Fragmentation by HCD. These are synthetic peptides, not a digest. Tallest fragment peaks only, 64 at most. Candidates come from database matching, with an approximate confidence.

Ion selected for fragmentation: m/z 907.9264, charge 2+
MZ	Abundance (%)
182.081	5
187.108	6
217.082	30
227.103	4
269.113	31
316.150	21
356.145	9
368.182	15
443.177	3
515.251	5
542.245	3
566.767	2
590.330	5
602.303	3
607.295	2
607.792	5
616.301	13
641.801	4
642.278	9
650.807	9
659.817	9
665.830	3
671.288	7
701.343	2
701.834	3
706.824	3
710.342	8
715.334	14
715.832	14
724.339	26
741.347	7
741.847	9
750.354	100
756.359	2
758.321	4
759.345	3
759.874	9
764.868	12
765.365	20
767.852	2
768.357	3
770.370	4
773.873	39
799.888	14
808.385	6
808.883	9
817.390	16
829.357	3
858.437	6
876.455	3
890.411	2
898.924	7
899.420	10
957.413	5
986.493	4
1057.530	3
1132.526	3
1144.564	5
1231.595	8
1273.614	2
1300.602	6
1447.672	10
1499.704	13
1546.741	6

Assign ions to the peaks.
182.081 → y1+ +Y
269.113 → y2+ +S
368.182 → y3+ +V
515.251 → y4+ +F
616.301 → y5+ +T
858.437 → y7+ +KN
986.493 → y8+ +Q
1057.530 → y9+ +A
1144.564 → y10+ +S
1273.614 → y11+ +E
701.834 → y12++ +E
1499.704 → y13+ +P
750.354 → y13++
799.888 → y14++ +V
217.082 → b2+ +SE
316.150 → b3+ +V
542.245 → b5+ +PE
671.288 → b6+ +E
758.321 → b7+ +S
829.357 → b8+ +A
957.413 → b9+ +Q
1300.602 → b12+ +KNT
650.807 → b12++
1447.672 → b13+ +F
724.339 → b13++
1546.741 → b14+ +V
773.873 → b14++
817.390 → b15++ +S
741.347 → y13-H2O++
741.847 → y13-NH3++
641.801 → b12-H2O++
715.334 → b13-H2O++
715.832 → b13-NH3++
764.868 → b14-H2O++
765.365 → b14-NH3++
808.385 → b15-H2O++
808.883 → b15-NH3++
898.924 → precursor-H2O++
899.420 → precursor-NH3++
187.108 → VS internal
227.103 → PE internal
356.145 → PEE internal
443.177 → PEES internal
642.278 → PEESAQ internal

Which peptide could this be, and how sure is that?
1. SEVPEESAQKNTFVSY (firm, 99%)

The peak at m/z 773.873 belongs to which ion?
You are looking at b14++ at m/z 773.873, which corresponds to the first 14 residues (SEVPEESAQKNTFV), charge 2+.

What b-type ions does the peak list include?
b2, b3, b5, b6, b7, b8, b9, b12, b13, b14 and b15.